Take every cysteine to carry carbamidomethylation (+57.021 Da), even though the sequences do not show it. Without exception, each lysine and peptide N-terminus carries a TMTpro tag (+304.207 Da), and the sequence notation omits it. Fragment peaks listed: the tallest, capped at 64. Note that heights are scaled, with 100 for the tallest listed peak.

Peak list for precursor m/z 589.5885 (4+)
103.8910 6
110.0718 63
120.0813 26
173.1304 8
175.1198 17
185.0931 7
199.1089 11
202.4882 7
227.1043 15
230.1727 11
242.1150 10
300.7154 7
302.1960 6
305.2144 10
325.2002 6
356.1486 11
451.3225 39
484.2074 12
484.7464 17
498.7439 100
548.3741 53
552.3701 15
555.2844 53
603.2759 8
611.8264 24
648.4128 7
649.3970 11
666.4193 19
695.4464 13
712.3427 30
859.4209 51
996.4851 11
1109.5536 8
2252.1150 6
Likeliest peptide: EYDFHLLPSGIINTK
Match probability: 99%
Mods: only the fixed ones
Formula: C97[13C]14H173N21[15N]4O30
Calculated monoisotopic mass: 2354.3131 Da
Mass error: +5.0 ppm
Explained intensity: 70%
Bond coverage: 8 of 14
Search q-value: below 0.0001
Source protein: Adenylosuccinate synthetase isozyme 1 (Adss1, P28650)
Protein's organism: Mus musculus
Residues whose order the peaks leave open: E1-D3, P8-I12
Peaks accounted for:
110.0718  Imm-H
120.0813  Imm-F
185.0931  int PS
242.1150  int PSG
305.2144  cleaved tag
325.2002  y3-17^2
451.3225  y1
498.7439  b5^2
552.3701  y2
555.2844  b6^2
611.8264  b7^2
648.4128  y3-18
649.3970  y3-17
666.4193  y3
712.3427  b3
859.4209  b4
996.4851  b5
1109.5536  b6

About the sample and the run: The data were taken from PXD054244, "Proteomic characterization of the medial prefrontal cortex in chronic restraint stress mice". Sample from Mus musculus. Proteins were digested with trypsin. Acquisition instrument: Orbitrap Fusion Lumos.